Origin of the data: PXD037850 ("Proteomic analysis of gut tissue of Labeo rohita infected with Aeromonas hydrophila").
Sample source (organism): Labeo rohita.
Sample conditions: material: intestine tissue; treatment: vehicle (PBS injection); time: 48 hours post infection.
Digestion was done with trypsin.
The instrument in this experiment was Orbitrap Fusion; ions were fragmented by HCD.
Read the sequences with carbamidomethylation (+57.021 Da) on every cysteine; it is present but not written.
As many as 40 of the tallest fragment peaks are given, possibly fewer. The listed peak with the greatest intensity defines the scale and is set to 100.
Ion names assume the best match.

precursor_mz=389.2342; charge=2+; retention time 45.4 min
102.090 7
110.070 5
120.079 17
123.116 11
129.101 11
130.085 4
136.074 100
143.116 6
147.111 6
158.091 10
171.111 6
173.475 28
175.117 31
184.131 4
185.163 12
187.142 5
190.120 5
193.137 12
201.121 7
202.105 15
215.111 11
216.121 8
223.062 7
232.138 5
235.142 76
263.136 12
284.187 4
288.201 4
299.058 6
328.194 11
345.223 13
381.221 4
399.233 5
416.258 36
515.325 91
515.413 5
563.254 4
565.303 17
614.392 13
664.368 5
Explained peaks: 175.117 y1 +R, 232.138 y2 +G, 345.223 y3 +L, 416.258 y4 +A, 515.325 y5 +V, 614.392 y6 +V, 263.136 b2 +YV, 158.091 y1-NH3, 215.111 y2-NH3, 328.194 y3-NH3, 399.233 y4-NH3, 235.142 a2, 143.116 VA-CO internal, 171.111 VA internal, 136.074 imm(Y)
Top hit: YVVALGR, confident, 99%
Calculated monoisotopic mass: 776.4545 Da | Precursor error: -0.8 ppm | Intensity explained: 67% | Backbone bonds with an ion: 6 of 6 | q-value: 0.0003 | Stretches of unproven order: none